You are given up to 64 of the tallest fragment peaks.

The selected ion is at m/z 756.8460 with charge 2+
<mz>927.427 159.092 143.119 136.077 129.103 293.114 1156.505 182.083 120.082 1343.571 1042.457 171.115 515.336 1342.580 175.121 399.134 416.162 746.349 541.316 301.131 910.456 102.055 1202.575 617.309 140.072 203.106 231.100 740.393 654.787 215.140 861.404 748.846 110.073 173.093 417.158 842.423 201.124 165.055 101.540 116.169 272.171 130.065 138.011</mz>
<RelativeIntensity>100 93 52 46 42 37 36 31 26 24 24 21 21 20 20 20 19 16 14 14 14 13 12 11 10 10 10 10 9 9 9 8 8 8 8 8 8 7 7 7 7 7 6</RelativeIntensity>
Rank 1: AVWNDPARYEEY (99%)
Modified residues: none; Chemical formula: C69H93N17O22; Error: +6.2 ppm; Source protein: acetate--CoA ligase (SAMN02745219_02301, A0A1M6IEE4); Measured neutral mass: 1511.677 Da; Peptide ends: one end was not made by the enzyme; Residues whose order the peaks leave open: A1-V2, P6-R8, Y9-E10
Assignments:
  927.427 y7
  159.092 immonium W
  143.119 a2
  136.077 immonium Y
  293.114 y2-H2O
  1156.505 y9
  182.083 y1
  1042.457 y8
  171.115 b2
  1342.580 y10
  416.162 internal-WND
  746.349 internal-PARYEE
  301.131 internal-WN
  910.456 b8
  102.055 immonium E
  1202.575 b10
  617.309 internal-PARYE

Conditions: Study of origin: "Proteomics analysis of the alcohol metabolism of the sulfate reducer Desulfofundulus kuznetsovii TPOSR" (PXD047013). The sample comes from Desulfofundulus sp. TPOSR. Experimental condition: strain: TPOSR (DSM 110707); genome: GCF_011393055.1; material: cells; treatment: methanol (20 mM) as electron donor; time: mid-exponential phase. The sample was digested using trypsin. Fragmentation by HCD; spectra measured on Orbitrap Exploris 480.